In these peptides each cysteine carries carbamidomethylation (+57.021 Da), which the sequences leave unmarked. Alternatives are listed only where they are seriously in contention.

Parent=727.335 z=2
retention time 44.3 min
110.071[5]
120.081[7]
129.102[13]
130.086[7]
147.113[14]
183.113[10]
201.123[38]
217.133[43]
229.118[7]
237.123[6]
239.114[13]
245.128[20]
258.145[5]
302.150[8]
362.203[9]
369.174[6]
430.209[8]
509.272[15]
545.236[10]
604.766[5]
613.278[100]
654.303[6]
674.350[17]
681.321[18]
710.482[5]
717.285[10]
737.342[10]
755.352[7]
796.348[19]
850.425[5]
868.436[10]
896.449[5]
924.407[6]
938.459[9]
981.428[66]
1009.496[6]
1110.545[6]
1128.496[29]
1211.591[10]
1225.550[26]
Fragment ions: immonium F at 120.081 | y1-H2O at 129.102 | y1-NH3 at 130.086 | y1 at 147.113 | a2 at 201.123 | internal-PF-CO at 217.133 | b2 at 229.118 | internal-PF at 245.128 | y2-NH3 at 258.145 | internal-PFG at 302.150 | y3 at 362.203 | internal-PFGQ at 430.209 | y4 at 509.272 | internal-PFGQD at 545.236 | y11-NH3^2 at 604.766 | y11^2 at 613.278 | y12-NH3^2 at 654.303 | y6 at 681.321 | y7 at 796.348 | y8 at 924.407 | y9 at 981.428 | y10 at 1128.496 | y11 at 1225.550
Putative IDs:
#1 EVPFGQDGDFSQK - 99%
Modified residues: none
Calculated monoisotopic mass: 1452.6521 Da
Backbone bonds with an ion: 9 of 12
Measured neutral mass: 1452.655 Da
Order taken from the database: E1-V2, G8-D9, S11-Q12
Likely interfering peptide: THGMNITIVTTASNDKEAFK [z=3] - b2 at 239.114 | b7 at 755.352 | b8 at 868.436 | y8 at 938.459 | y9 at 1009.496 | y10 at 1110.545 | y11 at 1211.591

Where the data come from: Species in the dataset: Sulfurospirillum multivorans and Sulfurospirillum cavolei NBRC 109482. Experimental condition: material: cells; extract: crude extract, short SDS gel cleanup. The peptides come from proteins digested with trypsin. Instrument: Orbitrap Fusion, HCD.